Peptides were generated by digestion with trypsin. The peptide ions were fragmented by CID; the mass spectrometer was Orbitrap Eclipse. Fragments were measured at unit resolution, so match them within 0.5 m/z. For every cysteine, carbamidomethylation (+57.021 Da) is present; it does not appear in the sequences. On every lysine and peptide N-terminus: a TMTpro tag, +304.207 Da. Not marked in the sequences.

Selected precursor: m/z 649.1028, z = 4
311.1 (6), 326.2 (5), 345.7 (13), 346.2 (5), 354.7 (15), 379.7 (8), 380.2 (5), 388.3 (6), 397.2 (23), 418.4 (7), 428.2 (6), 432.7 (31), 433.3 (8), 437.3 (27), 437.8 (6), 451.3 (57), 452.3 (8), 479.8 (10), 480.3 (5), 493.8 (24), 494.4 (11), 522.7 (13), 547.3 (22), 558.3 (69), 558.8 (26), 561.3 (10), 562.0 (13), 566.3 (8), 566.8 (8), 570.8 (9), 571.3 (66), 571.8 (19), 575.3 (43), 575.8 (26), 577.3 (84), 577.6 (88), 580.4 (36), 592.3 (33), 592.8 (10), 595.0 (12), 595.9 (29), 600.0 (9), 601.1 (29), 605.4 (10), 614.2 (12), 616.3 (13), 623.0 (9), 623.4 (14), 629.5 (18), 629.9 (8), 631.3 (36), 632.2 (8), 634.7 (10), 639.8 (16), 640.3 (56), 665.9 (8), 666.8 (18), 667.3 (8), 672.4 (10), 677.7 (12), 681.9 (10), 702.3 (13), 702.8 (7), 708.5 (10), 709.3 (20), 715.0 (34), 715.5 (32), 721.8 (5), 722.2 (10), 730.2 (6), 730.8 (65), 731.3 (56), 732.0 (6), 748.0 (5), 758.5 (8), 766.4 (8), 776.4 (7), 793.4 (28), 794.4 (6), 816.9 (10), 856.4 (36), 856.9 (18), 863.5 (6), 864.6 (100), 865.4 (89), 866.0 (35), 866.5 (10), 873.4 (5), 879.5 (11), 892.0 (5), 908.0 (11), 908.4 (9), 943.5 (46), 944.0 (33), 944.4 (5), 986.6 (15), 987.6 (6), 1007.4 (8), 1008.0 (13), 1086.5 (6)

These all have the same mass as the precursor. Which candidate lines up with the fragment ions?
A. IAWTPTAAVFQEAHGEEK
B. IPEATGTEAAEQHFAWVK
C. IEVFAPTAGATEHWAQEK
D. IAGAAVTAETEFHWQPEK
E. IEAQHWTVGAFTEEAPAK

C

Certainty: 0.99
What each peak is: [(451.3, "y1"), (580.4, "y2"), (708.5, "y3"), (702.3, "y9++"), (730.8, "y10++"), (766.4, "y11++"), (816.9, "y12++"), (577.6, "y13+++"), (418.4, "b1"), (547.3, "b2"), (793.4, "b4"), (864.6, "b5"), (595.9, "b9++"), (631.3, "b10++"), (681.9, "b11++"), (908.0, "b14++"), (943.5, "b15++"), (452.3, "y1 isotope"), (794.4, "b4 isotope")]